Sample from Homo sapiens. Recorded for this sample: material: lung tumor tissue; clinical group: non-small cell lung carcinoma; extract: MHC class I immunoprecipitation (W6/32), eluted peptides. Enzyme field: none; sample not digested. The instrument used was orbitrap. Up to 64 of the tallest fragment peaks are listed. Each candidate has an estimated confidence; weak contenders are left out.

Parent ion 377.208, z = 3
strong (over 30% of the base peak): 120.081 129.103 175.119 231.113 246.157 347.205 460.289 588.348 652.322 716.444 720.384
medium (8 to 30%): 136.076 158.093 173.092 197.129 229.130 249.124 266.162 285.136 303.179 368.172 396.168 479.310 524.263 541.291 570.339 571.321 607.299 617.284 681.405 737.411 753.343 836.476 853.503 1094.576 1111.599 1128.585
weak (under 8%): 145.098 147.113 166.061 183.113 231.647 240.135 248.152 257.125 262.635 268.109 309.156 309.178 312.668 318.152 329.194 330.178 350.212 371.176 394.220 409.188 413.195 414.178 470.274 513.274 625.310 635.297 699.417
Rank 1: EFHKQITAR, 99%
Calculated monoisotopic mass: 1128.6040 Da
Matched intensity: 62%
Bond coverage: 7 of 8
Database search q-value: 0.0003
Protein match: Phosphatidylglycerophosphatase and protein-tyrosine phosphatase 1 (PTPMT1, Q8WUK0)
Neutral mass: 1128.602 Da
Stretches of unproven order: E1-F2
Peaks accounted for: 120.081 [imm F], 145.098 [int TA-CO], 158.093 [y1-NH3], 173.092 [int TA], 175.119 [y1], 229.130 [y2-NH3], 246.157 [y2], 249.124 [a2], 262.635 [b4-H2O^2], 266.162 [int HK], 285.136 [int FH], 329.194 [y3-H2O], 330.178 [y3-NH3], 347.205 [y3], 350.212 [y6-NH3^2], 394.220 [int HKQ], 396.168 [b3-H2O], 414.178 [b3], 460.289 [y4], 524.263 [b4-H2O], 541.291 [int FHKQ], 570.339 [y5-H2O], 571.321 [y5-NH3], 588.348 [y5], 652.322 [b5-H2O], 699.417 [y6-NH3], 716.444 [y6], 836.476 [y7-NH3], 853.503 [y7]